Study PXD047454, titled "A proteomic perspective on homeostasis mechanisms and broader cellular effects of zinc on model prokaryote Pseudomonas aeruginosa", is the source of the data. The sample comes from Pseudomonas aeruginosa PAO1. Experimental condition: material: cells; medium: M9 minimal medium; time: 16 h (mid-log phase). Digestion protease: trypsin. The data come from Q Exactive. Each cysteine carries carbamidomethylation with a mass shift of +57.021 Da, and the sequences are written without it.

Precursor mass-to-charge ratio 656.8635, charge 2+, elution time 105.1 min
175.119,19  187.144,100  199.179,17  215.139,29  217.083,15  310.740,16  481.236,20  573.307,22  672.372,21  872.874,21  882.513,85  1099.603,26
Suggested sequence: TLDTPLVGINNR - highly likely
Modified residues: none; Elemental formula: C56H97N17O19; Monoisotopic mass: 1311.7147 Da; Error: -1.7 ppm; Intensity explained: 74%; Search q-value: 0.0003; Organism: Pseudomonas aeruginosa; Order not shown by the fragments: T1-L2, D3-T4, P5-L6, G8-N11
Explained peaks: 175.119: y1, 187.144: a2, 215.139: b2, 217.083: internal-DT, 573.307: y5, 672.372: y6, 882.513: y8